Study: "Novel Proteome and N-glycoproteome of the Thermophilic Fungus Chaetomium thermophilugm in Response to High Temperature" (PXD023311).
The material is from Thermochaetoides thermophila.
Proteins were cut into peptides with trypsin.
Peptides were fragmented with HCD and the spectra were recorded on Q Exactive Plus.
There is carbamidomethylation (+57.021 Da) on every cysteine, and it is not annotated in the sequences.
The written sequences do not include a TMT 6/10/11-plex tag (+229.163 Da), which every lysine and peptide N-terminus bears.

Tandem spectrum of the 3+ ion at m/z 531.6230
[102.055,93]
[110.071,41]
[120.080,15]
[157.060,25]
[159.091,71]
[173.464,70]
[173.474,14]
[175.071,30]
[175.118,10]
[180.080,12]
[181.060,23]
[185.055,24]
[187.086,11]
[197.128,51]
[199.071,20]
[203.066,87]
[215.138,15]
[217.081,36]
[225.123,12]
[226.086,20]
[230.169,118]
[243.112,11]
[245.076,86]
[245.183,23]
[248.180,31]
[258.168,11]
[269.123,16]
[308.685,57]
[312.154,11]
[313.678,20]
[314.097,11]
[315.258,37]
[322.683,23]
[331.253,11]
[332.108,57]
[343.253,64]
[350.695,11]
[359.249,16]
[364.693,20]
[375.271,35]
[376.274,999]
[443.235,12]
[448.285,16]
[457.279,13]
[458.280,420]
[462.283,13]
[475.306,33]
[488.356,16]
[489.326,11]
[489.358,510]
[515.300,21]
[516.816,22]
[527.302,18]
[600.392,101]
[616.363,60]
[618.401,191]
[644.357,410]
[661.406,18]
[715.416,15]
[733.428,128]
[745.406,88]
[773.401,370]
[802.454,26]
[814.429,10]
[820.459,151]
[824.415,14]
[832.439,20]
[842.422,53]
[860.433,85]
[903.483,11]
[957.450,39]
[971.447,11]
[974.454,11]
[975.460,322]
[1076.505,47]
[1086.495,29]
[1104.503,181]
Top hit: IDWESDEIK
Probability correct: 99%
Molecular formula: C66[13C]8H115N13[15N]2O23; Monoisotopic mass: 1591.8499 Da; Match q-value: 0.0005; Protein: Putative cell wall protein (CTHT_0072510, G0SFX7); Species: Chaetomium thermophilum; Stretches of unproven order: none
Explained peaks: 102.055: immonium E, 159.091: immonium W, 175.071: int SD-28, 185.055: int SD-18, 199.071: int ES-18, 203.066: int SD, 217.081: int ES, 230.169: intact tag, 245.076: int DE, 245.183: y2(2+), 314.097: int ESD-18, 315.258: a1, 332.108: int ESD, 343.253: b1, 359.249: y1-17, 376.274: y1, 458.280: b2, 489.358: y2, 600.392: y3-18, 616.363: a3, 618.401: y3, 644.357: b3, 715.416: y4-18, 733.428: y4, 745.406: a4, 773.401: b4, 802.454: y5-18, 820.459: y5, 832.439: a5, 842.422: b5-18, 860.433: b5, 957.450: b6-18, 975.460: b6, 1076.505: a7, 1086.495: b7-18, 1104.503: b7